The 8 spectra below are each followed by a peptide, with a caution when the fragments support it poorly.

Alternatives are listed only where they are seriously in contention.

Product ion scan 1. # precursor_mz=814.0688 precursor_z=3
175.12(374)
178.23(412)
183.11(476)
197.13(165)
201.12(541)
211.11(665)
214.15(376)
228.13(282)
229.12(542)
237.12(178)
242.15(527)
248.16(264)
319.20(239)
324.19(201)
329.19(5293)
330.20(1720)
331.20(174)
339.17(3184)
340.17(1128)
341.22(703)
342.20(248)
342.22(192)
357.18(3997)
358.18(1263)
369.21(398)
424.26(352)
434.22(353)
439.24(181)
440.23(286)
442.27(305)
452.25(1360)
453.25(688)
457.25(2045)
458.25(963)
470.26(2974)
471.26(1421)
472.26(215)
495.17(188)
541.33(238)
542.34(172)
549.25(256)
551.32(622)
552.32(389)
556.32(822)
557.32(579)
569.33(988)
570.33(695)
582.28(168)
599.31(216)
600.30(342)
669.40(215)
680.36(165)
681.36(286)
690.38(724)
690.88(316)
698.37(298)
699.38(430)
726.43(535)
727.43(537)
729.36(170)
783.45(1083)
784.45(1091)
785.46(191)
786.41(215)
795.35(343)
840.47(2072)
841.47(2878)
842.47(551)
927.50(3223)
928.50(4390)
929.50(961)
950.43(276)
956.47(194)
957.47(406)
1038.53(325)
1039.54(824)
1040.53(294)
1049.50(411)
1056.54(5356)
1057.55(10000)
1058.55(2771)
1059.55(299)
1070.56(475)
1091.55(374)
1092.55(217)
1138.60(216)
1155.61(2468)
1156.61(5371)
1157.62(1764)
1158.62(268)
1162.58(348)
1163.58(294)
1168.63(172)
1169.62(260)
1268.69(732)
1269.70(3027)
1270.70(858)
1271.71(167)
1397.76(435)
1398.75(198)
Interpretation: no peptide assigned

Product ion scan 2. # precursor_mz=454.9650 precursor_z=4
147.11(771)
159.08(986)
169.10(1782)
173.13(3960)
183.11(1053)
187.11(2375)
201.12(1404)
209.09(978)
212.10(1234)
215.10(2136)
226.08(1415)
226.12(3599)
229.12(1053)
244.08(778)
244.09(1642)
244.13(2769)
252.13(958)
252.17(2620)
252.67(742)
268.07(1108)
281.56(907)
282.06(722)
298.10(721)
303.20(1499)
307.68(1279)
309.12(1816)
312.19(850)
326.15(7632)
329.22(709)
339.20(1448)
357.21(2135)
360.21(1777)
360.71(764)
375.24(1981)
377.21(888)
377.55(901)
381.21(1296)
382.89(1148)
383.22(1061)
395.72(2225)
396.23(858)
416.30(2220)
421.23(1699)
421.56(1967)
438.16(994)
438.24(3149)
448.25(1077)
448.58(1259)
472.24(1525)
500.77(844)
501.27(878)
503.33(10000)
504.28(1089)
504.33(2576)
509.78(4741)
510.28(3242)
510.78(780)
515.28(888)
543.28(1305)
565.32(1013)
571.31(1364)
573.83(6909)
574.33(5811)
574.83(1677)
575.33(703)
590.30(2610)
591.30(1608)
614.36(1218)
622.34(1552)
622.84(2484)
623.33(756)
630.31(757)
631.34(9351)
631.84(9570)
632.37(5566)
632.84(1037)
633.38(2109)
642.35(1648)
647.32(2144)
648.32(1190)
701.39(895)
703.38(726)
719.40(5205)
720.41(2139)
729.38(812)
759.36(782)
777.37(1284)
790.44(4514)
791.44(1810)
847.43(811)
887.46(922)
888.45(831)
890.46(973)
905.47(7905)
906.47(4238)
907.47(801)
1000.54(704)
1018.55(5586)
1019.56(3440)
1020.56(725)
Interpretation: EN(deam)VGLYIN(deam)LKDDVS(ph)R (prob. 90%) or EN(deam)VGLY(ph)IN(deam)LKDDVSR (prob. 5%)
Peaks accounted for for the first candidate: y2-H3PO4 (244.13), b3-H2O (326.15), b4-H2O (383.22), b7++ (395.72), b9++ (509.78), b10++ (573.83), b11++ (631.34), y6-H3PO4 (701.39), b7 (790.44), b7 iso1 (791.44), b8 (905.47), b8 iso1 (906.47), b9-H2O (1000.54), b9 (1018.55), b9 iso1 (1019.56)

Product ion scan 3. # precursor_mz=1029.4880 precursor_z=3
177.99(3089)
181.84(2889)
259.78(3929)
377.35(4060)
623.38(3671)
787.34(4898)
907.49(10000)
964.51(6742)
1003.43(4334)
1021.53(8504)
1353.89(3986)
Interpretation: no peptide assigned

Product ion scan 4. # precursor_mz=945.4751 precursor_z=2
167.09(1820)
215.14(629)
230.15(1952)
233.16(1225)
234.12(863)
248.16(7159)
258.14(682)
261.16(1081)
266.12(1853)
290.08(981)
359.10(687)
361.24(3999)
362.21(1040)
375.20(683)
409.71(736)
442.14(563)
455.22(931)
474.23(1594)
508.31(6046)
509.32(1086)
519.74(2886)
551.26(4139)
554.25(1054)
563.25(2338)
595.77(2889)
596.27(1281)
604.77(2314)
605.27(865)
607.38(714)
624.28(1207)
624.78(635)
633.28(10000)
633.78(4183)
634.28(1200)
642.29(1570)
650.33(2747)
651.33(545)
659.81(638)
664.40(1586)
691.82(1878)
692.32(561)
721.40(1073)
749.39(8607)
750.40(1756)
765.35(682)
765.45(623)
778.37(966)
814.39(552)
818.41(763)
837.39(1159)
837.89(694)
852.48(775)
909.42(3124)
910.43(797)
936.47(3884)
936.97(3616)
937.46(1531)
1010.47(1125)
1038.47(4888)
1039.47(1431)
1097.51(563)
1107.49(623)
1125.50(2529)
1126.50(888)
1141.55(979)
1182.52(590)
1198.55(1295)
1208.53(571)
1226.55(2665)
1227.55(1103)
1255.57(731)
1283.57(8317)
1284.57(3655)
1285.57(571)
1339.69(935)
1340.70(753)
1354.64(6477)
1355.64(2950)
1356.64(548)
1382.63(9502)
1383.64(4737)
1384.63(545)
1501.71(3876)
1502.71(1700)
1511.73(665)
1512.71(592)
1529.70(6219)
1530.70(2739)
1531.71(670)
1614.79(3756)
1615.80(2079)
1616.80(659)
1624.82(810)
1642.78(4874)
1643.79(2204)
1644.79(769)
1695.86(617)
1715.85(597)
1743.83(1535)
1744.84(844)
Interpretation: NFVFSS(ph)M(ox)LFGIYLKK (prob. 80%) or NFVFS(ph)SM(ox)LFGIYLKK (prob. 10%) or NFVFSSM(ox)LFGIY(ph)LKK (prob. 5%)
Peaks accounted for for the first candidate: y2-NH3 (258.14), b3 (361.24), b3 iso1 (362.21), b4 (508.31), b4 iso1 (509.32), y4 (551.26), y5 or b6-H3PO4 (664.40), y11++ (691.82), y6 (721.40), y12++ (765.35), b7 (909.42), b7 iso1 (910.43), precursor-H2O++ (936.47), a9 (1141.55), a10 (1198.55), b10-H2O (1208.53), b10 (1226.55), b10 iso1 (1227.55), b11 (1339.69), b11 iso1 (1340.70), y11 (1382.63), y11 iso1 (1383.64), y12-H2O (1511.73), y12 (1529.70), y12 iso1 (1530.70), a14 (1715.85), b14 (1743.83), b14 iso1 (1744.84)

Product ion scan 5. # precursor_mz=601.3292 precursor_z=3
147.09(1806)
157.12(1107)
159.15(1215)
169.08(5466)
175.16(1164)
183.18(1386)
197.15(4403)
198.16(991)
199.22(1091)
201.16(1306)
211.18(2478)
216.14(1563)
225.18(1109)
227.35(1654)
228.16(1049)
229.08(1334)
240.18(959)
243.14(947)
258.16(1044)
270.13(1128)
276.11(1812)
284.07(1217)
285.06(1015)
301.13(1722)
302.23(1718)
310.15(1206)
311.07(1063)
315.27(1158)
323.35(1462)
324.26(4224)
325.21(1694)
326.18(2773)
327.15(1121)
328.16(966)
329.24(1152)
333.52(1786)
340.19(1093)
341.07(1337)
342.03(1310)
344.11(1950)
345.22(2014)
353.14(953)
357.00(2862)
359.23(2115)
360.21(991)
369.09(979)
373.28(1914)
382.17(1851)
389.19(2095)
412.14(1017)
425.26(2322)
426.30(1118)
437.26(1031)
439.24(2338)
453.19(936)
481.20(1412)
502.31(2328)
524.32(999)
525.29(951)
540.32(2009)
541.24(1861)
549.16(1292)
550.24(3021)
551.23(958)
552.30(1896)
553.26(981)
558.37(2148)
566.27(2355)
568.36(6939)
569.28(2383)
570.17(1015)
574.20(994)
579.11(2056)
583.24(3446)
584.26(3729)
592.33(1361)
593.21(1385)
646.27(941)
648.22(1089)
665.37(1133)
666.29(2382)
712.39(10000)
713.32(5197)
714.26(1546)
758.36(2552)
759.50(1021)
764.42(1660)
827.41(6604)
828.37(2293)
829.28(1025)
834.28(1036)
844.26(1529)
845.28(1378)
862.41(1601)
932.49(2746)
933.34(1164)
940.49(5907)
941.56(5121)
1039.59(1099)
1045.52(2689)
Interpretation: SKS(ph)PSVPVIDPLILEK (prob. 95%)
Peaks accounted for: y1 (147.09), b2 (216.14), y2 (276.11), b4-H3PO4 or b7++ (382.17), y3 (389.19), b9-H3PO4++ (439.24), y4 (502.31), b5-H2O (549.16), b6-H2O (648.22), b6 (666.29), y6 (712.39), y6 iso1 (713.32), y7 (827.41), b8 (862.41), y8 (940.49), y9 (1039.59)

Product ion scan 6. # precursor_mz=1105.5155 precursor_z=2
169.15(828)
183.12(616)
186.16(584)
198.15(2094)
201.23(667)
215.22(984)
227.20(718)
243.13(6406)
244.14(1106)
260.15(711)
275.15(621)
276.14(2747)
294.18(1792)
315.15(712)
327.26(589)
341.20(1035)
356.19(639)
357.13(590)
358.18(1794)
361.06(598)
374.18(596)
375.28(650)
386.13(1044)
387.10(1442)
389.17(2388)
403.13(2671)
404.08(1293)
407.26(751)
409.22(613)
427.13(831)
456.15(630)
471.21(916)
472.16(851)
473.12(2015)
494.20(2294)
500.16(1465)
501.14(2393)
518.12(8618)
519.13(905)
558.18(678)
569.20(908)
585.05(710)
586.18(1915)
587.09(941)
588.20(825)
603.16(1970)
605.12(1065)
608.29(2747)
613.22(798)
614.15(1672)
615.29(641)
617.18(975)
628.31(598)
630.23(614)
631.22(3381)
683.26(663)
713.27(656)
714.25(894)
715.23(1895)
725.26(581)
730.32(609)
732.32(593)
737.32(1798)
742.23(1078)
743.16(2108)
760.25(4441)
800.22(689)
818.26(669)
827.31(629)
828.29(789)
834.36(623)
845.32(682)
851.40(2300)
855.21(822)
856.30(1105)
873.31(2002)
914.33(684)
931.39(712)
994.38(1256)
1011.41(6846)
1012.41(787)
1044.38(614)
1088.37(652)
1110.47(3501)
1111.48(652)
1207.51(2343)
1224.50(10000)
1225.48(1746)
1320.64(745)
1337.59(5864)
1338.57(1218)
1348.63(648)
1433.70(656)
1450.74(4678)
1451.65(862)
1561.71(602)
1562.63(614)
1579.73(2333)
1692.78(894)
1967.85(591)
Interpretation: NQGSS(ph)TNILNDLLELHSM(ox)K (prob. 45%) or NQGSST(ph)NILNDLLELHSM(ox)K (prob. 45%)
Peaks accounted for for the first candidate: a2 (215.22), b2 (243.13), y2-H2O (276.14), y2 (294.18), b4 (387.10), b5-H3PO4 (456.15), y4-H2O (500.16), y4-NH3 (501.14), y4 (518.12), y4 iso1 (519.13), y10++ (608.29), y5-H2O (613.22), y5 (631.22), y6-H2O (742.23), y6 (760.25), y7-NH3 (856.30), y7 (873.31), b10-H3PO4 (1011.41), b10-H3PO4 iso1 (1012.41), b11-NH3 (1207.51), b11 (1224.50), b11 iso1 (1225.48), b12-NH3 (1320.64), b12 (1337.59), b12 iso1 (1338.57), b13-NH3 (1433.70), b13 (1450.74), b13 iso1 (1451.65), b14-H2O (1561.71), b14 (1579.73), b15 (1692.78), y17 (1967.85)

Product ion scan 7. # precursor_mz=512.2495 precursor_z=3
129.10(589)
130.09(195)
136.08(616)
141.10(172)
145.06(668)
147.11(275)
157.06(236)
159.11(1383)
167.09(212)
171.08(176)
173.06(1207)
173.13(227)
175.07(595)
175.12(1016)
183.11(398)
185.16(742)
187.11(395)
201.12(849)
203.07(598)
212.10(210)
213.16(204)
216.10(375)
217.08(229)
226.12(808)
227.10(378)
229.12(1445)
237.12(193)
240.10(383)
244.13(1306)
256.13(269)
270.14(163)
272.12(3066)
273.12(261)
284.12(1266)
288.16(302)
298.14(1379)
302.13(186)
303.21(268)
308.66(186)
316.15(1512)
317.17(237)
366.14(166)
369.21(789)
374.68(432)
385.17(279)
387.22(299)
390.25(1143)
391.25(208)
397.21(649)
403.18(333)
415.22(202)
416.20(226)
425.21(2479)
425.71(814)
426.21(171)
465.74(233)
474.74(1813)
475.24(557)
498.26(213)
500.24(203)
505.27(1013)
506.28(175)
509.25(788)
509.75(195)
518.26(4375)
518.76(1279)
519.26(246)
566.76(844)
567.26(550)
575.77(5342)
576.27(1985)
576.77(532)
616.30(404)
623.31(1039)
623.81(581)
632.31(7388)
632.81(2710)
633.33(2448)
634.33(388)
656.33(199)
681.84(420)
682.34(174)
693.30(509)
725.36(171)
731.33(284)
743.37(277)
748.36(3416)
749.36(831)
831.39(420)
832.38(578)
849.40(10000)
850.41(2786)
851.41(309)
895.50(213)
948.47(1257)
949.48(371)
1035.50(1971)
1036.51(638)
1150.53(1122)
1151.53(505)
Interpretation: not identified

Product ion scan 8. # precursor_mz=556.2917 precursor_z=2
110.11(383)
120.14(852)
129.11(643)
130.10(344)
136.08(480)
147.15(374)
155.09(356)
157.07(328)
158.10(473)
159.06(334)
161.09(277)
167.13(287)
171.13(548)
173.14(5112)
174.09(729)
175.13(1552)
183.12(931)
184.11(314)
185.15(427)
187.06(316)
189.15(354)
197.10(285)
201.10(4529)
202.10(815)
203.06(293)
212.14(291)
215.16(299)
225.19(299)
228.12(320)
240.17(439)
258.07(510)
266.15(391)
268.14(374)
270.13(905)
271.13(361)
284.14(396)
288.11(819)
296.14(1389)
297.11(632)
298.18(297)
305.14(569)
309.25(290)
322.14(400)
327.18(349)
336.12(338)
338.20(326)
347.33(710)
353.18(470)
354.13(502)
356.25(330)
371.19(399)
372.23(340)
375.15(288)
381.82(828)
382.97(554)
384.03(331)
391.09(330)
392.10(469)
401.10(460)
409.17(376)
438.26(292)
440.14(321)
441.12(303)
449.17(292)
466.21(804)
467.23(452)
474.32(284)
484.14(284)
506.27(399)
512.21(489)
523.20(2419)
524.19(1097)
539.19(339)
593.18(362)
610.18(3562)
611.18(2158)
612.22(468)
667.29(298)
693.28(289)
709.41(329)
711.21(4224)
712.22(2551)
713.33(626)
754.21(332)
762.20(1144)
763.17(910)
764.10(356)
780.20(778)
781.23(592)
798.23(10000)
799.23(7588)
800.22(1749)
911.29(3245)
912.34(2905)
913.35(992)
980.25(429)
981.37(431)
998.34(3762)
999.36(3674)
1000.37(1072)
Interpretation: ISLDT(ph)TLIR (prob. 65%) or ISLDTT(ph)LIR (prob. 35%)
Peaks accounted for for the first candidate: y1-H2O (157.07), a2 (173.14), y1 (175.13), b2-H2O (183.12), b2 (201.10), y2-H2O (270.13), y2 (288.11), b3-H2O (296.14), b5-H3PO4 (512.21), b5 (610.18), b6-H2O (693.28), b6 (711.21), b6 iso1 (712.22), y6 (798.23), y7 (911.29), y8-NH3 (981.37), y8 (998.34)

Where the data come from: Derived from Plasmodium berghei anka. Formaldehyde-fixed parasites lysed in RIPA, anti-HA magnetic bead immunoprecipitation, on-bead urea reduction/alkylation and trypsin digestion, C18 desalting; nanoLC-ESI-MS/MS DDA on Q Exactive Plus or Orbitrap Fusion Lumos, 90 min C18 gradient. Fragments were measured at unit resolution, so match them within 0.5 m/z.